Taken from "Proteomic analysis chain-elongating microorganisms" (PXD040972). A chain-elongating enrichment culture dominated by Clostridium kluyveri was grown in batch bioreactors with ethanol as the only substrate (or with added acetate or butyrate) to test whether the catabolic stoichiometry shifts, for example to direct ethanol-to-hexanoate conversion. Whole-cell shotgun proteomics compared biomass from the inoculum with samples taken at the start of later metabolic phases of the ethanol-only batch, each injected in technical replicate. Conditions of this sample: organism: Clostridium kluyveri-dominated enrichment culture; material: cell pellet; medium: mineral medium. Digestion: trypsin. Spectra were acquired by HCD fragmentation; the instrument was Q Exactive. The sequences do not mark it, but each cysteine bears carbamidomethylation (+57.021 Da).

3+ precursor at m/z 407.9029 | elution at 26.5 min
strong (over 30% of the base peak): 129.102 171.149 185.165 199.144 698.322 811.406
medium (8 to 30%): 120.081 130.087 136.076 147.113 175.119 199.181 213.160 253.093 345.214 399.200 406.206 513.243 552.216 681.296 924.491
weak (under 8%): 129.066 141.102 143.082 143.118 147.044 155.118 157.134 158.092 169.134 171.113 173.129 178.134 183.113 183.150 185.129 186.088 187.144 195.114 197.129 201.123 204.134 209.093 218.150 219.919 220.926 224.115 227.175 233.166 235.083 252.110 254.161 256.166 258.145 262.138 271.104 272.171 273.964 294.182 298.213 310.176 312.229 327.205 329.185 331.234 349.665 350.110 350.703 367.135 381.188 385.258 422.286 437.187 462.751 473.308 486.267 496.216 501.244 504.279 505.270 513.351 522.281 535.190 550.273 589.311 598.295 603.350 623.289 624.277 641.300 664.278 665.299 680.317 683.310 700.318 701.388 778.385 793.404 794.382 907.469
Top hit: VVVLLGQNHDK, 0.99
Molecular formula: C54H92N16O16 | Error: -0.7 ppm | Precursor neutral mass: 1220.687 Da | Order taken from the database: none
Fragment matches: 171.15 [a2]; 185.17 [int VL-CO]; 698.32 [y6]; 199.14 [b2]; 811.41 [y7]; 129.10 [y1-H2O]; 213.16 [int VL]; 147.11 [y1]; 199.18 [int LL-CO]; 130.09 [y1-NH3]; 924.49 [y8]; 399.20 [y3]; 681.30 [y6-NH3]; 406.21 [y7^2+]; 253.09 [int HD]; 513.24 [y4]; 794.38 [y7-NH3]; 262.14 [y2]; 171.11 [int LG]; 227.18 [int LL]; 252.11 [int NH]; 312.23 [int VVL]; 437.19 [int GQNH]; 143.12 [int LG-CO]; 367.14 [int NHD]; 496.22 [y4-NH3]; 624.28 [y5-NH3]; 349.67 [y6^2+]; 907.47 [y8-NH3]; 462.75 [y8^2+]; 641.30 [y5]; 680.32 [y6-H2O]; 298.21 [b3]; 381.19 [y3-H2O]; 623.29 [y5-H2O]; 186.09 [int GQ]; 224.12 [int NH-CO]; 158.09 [int GQ-CO]